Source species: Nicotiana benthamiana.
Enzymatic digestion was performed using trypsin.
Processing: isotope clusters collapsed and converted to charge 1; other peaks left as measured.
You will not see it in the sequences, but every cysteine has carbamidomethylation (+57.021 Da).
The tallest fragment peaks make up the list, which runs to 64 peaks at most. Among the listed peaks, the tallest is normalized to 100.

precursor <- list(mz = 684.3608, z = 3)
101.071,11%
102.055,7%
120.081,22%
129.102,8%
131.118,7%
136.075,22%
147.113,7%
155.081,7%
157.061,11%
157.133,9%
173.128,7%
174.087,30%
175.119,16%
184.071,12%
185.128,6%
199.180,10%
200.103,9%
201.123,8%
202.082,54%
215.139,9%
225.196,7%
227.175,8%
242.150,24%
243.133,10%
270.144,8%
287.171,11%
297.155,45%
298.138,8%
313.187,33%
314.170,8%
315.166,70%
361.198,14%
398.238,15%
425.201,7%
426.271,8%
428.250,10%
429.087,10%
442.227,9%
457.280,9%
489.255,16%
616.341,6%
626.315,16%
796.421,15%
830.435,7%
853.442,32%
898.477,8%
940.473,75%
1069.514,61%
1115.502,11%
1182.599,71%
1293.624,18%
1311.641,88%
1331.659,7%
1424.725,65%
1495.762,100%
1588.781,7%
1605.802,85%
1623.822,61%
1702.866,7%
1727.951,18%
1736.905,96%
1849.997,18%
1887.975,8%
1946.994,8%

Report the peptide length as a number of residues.
The peptide has 18 residues.

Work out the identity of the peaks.
101.07  imm. Q
102.06  imm. E
157.13  AI-28 internal
173.13  SI-28 internal
174.09  a2
175.12  y1
184.07  b2-18
185.13  AI internal
199.18  IL-28 internal
200.10  QA internal
201.12  SI internal
202.08  b2
215.14  IE-28 internal
227.18  IL internal
242.15  LQ internal
243.13  IE internal
287.17  a3
297.16  b3-18
298.14  b3-17
313.19  LQA internal
314.17  AIE internal
315.17  b3
361.20  y2
426.27  ILQA internal
428.25  b4
442.23  QAIE internal
489.26  y3
626.32  y4
796.42  y6
853.44  y7
940.47  y8
1069.51  y9
1182.60  y10
1293.62  y11-18
1311.64  y11
1424.73  y12
1495.76  y13
1605.80  y14-18
1623.82  y14
1736.91  y15
1850.00  y16

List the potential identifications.
1) NSILQAIELESGIGHQWR	firm

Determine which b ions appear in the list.
b2, b3 and b4.

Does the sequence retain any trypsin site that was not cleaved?
It has none.

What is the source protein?
Nuclear pore complex protein (NbNup107a, W6JJD8), residues 365 to 382.